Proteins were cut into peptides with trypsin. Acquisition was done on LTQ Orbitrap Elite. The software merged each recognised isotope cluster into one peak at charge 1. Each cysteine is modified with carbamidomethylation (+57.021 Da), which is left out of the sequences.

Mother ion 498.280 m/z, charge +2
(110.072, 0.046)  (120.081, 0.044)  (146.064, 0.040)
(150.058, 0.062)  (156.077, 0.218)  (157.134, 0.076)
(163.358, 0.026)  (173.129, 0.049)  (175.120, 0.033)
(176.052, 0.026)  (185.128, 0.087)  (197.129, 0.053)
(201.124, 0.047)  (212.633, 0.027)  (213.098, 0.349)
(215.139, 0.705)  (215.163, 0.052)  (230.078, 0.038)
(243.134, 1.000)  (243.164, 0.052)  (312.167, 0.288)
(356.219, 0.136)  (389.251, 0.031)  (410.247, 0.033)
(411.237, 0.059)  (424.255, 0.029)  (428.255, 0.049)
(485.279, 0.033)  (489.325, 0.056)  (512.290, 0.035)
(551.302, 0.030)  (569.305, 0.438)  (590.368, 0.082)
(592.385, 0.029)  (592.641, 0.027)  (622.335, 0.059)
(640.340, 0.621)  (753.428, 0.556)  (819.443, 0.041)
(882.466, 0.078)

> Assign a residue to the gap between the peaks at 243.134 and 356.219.
Taking the difference yields 113.085, in agreement with leucine or isoleucine (L/I), residue mass 113.084.

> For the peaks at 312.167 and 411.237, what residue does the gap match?
The step is 99.070; valine (V) has residue mass 99.068 and matches it.

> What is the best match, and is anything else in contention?
LEIAGTVVGH 0.99

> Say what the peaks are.
243.134 -> b2, 215.139 -> a2, 640.340 -> y7, 753.428 -> y8, 569.305 -> y6, 213.098 -> y2, 312.167 -> y3, 156.077 -> y1, 356.219 -> b3, 185.128 -> int. IA, 882.466 -> y9, 157.134 -> int. IA-CO, 411.237 -> y4, 622.335 -> y7-H2O, 173.129 -> int. TV-CO, 201.124 -> int. TV, 110.072 -> imm(H)